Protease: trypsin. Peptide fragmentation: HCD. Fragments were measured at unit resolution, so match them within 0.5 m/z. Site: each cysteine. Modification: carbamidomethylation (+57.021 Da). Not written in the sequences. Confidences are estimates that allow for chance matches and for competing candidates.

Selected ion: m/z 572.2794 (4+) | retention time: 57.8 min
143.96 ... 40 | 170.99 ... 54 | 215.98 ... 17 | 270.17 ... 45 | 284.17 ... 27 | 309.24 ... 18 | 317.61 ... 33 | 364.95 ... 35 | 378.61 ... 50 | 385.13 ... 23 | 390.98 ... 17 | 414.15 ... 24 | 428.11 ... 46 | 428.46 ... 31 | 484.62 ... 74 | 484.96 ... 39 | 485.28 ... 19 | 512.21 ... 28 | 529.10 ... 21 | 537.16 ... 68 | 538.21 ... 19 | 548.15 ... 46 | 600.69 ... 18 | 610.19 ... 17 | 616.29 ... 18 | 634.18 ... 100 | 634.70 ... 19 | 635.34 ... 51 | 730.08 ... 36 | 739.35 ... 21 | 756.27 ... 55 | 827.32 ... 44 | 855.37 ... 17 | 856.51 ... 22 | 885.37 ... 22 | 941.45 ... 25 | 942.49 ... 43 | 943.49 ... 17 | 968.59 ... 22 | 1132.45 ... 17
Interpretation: FREDAHVLYSSEAFPTNFR (90%)
Formula: C104H148N28O31
Monoisotopic mass: 2285.0865 Da
Backbone bonds with an ion: 7 of 18
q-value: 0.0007
Residues the ladder does not order: F1-D4, A5-H6, Y9-S10, S11-F14, T16-R19
Fragment annotation:
- 317.61: y5 2+
- 378.61: b6 2+
- 428.11: b7 2+
- 484.62: b8 2+
- 537.16: y4
- 538.21: y4 iso1
- 548.15: b4
- 600.69: b10-H2O 2+
- 610.19: b10 2+
- 616.29: y5-H2O
- 634.18: y5
- 756.27: b6
- 827.32: b14 2+ or a7
- 855.37: b7